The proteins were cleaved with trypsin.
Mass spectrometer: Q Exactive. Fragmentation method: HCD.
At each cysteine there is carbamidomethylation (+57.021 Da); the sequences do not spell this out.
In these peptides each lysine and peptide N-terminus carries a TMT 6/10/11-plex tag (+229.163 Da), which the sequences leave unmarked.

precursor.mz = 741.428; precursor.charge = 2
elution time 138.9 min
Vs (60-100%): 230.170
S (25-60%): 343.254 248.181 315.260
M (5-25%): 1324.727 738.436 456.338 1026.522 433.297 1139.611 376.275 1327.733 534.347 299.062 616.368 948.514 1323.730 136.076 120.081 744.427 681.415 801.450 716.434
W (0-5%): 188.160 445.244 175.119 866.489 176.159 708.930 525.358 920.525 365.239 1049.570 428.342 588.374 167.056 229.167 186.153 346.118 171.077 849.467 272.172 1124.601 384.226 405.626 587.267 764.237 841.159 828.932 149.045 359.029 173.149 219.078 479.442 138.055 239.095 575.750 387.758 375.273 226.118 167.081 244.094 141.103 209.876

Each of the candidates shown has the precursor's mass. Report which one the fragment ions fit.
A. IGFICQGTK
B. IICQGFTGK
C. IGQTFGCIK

B fits best.

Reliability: 0.99
Fragment assignments:
120.08: immonium F
230.17: intact tag
315.26: a1
343.25: b1
346.12: CQG internal
376.28: y1
428.34: a2
433.30: y2
456.34: b2
534.35: y3
588.37: a3
616.37: b3
681.42: y4
716.43: a4
738.44: y5
744.43: b4
801.45: b5
849.47: y6-NH3
866.49: y6
920.53: a6
948.51: b6
1026.52: y7
1049.57: b7
1139.61: y8